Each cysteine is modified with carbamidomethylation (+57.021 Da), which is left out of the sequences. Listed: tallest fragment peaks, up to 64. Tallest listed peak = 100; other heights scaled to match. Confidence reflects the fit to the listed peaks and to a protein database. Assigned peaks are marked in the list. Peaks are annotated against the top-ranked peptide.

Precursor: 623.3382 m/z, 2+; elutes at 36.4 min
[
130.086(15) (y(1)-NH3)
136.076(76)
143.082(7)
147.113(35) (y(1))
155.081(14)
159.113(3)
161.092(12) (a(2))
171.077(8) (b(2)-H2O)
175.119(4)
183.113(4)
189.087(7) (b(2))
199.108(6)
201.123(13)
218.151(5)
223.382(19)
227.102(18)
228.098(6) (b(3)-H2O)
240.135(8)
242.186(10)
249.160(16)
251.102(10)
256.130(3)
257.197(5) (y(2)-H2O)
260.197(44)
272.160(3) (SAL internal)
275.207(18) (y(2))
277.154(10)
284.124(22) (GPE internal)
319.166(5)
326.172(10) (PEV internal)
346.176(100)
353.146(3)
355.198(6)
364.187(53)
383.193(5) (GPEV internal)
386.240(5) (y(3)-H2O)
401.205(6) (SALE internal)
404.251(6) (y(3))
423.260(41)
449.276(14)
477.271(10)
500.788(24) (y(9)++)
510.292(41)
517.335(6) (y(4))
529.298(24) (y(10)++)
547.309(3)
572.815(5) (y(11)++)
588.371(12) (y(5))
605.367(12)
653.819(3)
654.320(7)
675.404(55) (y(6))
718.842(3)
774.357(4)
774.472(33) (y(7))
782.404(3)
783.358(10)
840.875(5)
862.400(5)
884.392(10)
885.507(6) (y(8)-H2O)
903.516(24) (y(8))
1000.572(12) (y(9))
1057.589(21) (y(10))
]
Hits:
1) TSGPEVSALEKK (99%)
Chemical formula: C53H92N14O20
Calculated monoisotopic mass: 1244.6612 Da
Error: +0.5 ppm
Matched intensity: 39%
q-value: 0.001
Neutral mass: 1244.662 Da
Cleavage: one end was not made by the enzyme
Residues whose order the peaks leave open: none

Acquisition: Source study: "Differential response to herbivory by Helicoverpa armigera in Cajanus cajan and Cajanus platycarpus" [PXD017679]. The sample analysed here came from Cajanus cajan. Sample details: material: leaf. For digestion, trypsin was used. Source instrument: Q Exactive HF.